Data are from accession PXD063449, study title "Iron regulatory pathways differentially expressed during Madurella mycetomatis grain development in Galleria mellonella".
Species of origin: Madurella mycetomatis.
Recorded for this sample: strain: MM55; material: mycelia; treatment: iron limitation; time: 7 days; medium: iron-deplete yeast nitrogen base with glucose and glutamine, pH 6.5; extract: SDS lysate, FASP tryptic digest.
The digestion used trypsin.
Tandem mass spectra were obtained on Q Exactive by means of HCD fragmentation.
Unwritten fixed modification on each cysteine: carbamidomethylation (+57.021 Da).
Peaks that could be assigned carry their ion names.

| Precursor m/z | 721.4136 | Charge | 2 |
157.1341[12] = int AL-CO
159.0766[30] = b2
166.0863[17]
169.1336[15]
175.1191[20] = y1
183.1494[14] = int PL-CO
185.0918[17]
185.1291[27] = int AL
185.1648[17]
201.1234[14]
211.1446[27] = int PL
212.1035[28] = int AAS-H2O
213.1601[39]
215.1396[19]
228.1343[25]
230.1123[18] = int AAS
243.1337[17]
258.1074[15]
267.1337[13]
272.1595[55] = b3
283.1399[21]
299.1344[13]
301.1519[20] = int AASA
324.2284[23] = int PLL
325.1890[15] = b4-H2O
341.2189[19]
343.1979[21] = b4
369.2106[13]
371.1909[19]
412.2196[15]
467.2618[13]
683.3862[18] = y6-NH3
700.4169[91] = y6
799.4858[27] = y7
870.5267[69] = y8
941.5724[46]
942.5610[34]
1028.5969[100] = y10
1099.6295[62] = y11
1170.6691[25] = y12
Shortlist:
1) SALAASAAVPLLMAR, confident, 99%
PTMs: none | Monoisotopic mass: 1440.8123 Da | Error: +0.3 ppm | Share of listed intensity explained: 64% | Bonds covered: 8 of 14 | From protein: Large ribosomal subunit protein uL4 C-terminal domain-containing protein (MMYC01_208991, A0A175VVY8) | Species: Madurella mycetomatis | Termini: one end was not made by the enzyme